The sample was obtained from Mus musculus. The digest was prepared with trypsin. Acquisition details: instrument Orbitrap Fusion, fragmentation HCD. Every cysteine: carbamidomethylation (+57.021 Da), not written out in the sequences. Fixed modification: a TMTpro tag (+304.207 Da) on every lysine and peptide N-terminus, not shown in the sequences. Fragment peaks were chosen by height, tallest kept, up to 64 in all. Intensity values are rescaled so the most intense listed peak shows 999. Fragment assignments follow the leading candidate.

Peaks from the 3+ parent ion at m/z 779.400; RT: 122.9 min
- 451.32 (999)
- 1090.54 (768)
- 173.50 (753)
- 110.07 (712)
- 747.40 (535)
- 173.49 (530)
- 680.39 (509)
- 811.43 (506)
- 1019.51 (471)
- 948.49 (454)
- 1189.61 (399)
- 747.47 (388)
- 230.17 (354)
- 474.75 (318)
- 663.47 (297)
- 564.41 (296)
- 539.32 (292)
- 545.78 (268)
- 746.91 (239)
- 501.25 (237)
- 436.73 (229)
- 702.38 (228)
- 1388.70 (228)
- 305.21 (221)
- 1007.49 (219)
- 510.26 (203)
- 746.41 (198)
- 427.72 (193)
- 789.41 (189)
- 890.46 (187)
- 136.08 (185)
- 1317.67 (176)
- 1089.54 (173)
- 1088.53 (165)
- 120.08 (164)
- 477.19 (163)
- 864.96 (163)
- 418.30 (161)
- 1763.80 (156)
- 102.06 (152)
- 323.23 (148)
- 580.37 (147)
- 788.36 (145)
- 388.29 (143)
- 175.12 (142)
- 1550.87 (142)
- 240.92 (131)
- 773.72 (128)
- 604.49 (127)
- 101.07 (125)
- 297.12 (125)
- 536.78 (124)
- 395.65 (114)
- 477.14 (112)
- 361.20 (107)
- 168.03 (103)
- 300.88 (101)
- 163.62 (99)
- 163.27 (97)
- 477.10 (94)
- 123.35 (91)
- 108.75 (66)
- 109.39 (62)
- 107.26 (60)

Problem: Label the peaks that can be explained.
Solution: 101.07 = imm. Q, 102.06 = imm. E, 110.07 = imm. H, 120.08 = imm. F, 136.08 = imm. Y, 305.21 = cleaved tag, 451.32 = y1, 474.75 = y5 2+, 539.32 = b2, 680.39 = y3, 702.38 = b3, 773.72 = prec-NH3 3+, 789.41 = b4, 811.43 = y4, 890.46 = b5, 948.49 = y5, 1019.51 = b6, 1090.54 = b7, 1189.61 = b8, 1317.67 = b9, 1388.70 = b10

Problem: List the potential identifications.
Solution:
  SFYSTEAVQAHMNDK	99%

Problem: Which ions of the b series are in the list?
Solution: b2, b3, b4, b5, b6, b7, b8, b9 and b10.

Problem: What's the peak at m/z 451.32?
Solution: Ion: y1. m/z: 451.32. Corresponds to the last residue (K), charge 1+.